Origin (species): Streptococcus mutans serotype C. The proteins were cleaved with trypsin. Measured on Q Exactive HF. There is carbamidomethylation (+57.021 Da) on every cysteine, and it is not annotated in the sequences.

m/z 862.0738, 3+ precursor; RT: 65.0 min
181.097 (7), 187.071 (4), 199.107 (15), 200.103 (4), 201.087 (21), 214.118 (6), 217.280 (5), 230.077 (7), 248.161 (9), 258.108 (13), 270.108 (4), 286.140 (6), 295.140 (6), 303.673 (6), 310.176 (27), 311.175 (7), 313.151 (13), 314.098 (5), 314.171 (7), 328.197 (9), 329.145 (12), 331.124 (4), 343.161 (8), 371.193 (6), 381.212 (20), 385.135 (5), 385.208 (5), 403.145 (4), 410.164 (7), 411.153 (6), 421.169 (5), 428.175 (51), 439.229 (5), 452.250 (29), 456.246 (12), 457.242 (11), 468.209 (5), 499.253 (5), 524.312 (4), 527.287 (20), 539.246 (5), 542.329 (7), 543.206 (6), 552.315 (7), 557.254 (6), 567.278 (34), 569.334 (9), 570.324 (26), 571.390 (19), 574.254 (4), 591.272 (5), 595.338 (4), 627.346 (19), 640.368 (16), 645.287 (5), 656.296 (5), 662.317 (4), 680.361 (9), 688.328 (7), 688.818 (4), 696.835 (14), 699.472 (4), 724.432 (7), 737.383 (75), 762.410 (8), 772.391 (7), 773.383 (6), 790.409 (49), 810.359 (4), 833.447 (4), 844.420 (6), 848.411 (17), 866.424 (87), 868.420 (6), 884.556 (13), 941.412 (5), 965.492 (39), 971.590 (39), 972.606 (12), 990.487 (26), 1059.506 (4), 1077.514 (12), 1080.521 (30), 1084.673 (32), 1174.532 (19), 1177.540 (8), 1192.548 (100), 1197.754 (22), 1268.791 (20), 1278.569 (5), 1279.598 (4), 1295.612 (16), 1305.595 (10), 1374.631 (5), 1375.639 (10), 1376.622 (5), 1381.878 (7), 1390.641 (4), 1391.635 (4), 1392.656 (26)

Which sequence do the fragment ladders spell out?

The precursor at m/z 862.0738, charge 3+, has a neutral mass of 2583.200 Da.

Reading from the C-terminal end, the y series starts at water plus a proton (19.018):
y2 310.176: +291.158 = a gap (could be K + Y, in either order)
y3 381.212: +71.036 = A
y4 452.250: +71.038 = A
y5 567.278: +115.028 = D
y6 680.361: +113.083 = L/I
y7 737.383: +57.022 = G
y8 866.424: +129.041 = E
y9 965.492: +99.068 = V
y10 1080.521: +115.029 = D
y12 1295.612: +215.091 = a gap (could be N + T, or Q + S, in either order)
y13 1392.656: +97.044 = P
The last y ion falls 1191.55 short of MH+, which corresponds to a gap that this step does not resolve

Starting from a proton (1.007), the b series reads from the N-terminus:
b 328.197: +327.190 = a gap that this step does not resolve
b 457.242: +129.045 = E
b 570.324: +113.082 = L/I
b 627.346: +57.022 = G
b 790.409: +163.063 = Y
b 990.487: +200.078 = a gap (could be A + E, in either order)
b 1077.514: +87.027 = S
b 1192.548: +115.034 = D
b 1390.641: +198.093 = a gap (could be P + T, in either order)

Across the two ladders, b 1390.641 to the complement of y 1295.612: 101.04 = T
Across the two ladders, b 1390.641 to the complement of y 1080.521: 114.05 = N

These singly charged ions give only part of the sequence: {327.190}ELGY{200.078}SDPTNDVEGLDAA{291.158}. Mass does not tell L from I, so L stands for either.

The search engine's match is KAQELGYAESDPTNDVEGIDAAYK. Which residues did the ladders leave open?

327.190 = KAQ (calculated 327.191)
200.078 = AE (calculated 200.080)
291.158 = YK (calculated 291.158)
The whole peptide comes to 2583.198 Da, against 2583.200 measured.

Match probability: 99%
Peak identities:
  1192.548 b11
  866.424 y8
  737.383 y7
  428.175 internal DPTN
  790.409 b7
  965.492 y9
  567.278 y5
  1080.521 y10
  452.250 y4
  310.176 y2
  570.324 b5
  990.487 b9
  1392.656 y13
  201.087 internal AE
  381.212 y3
  627.346 b6
  1174.532 b11-H2O
  848.411 y8-H2O
  1295.612 y12
  199.107 internal PT
  696.835 y13^2+
  258.108 internal QE
  313.151 internal PTN
  329.145 internal AQE
  1077.514 b10
  457.242 b4
  1375.639 y13-NH3
  680.361 y6
  328.197 b3
  762.410 a7
  1177.540 y11-NH3
  542.329 a5
  311.175 b3-NH3
  552.315 b5-H2O
  688.328 y13-NH3^2+
  230.077 internal ND
  772.391 b7-H2O
  181.097 internal PT-H2O
  295.140 internal PTN-H2O
  371.193 internal QEL
  773.383 b7-NH3
  844.420 b8-NH3
  286.140 internal VEG
  439.229 b4-H2O
  421.169 internal GYAE
  1391.635 b13 iso1
  331.124 internal TND
  403.145 internal AESD
  200.103 internal AQ
  1059.506 b10-H2O
  1390.641 b13
  187.071 internal EG
  810.359 b15^2+